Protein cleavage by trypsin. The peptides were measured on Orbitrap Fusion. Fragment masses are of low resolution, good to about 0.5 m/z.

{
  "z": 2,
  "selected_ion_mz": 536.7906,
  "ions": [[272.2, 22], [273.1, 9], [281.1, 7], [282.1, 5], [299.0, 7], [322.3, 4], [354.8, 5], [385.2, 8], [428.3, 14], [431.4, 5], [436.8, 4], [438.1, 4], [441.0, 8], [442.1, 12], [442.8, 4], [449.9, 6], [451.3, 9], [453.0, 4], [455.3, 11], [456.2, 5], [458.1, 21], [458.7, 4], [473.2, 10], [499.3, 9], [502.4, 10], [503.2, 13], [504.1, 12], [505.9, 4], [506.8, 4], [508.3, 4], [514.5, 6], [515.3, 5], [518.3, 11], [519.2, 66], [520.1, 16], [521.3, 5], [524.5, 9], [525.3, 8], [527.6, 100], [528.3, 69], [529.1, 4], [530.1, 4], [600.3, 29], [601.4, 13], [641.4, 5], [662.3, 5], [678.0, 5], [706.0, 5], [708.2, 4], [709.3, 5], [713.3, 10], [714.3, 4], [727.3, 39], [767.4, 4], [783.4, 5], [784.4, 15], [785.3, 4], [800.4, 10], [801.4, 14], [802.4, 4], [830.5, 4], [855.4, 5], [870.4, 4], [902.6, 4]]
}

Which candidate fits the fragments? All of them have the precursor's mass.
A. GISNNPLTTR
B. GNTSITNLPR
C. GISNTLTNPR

Option: B; peptide: GNTSITNLPR.

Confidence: secure
Peak identities:
m/z 272.2: y2
m/z 273.1: b3
m/z 385.2: y3
m/z 451.3: y8++
m/z 455.3: b5-H2O
m/z 473.2: b5
m/z 499.3: y4
m/z 527.6: precursor-H2O++
m/z 600.3: y5
m/z 601.4: y5 M+1
m/z 713.3: y6
m/z 714.3: y6 M+1
m/z 784.4: b8-NH3
m/z 785.3: b8-NH3 M+1
m/z 800.4: y7
m/z 801.4: b8
m/z 802.4: b8 M+1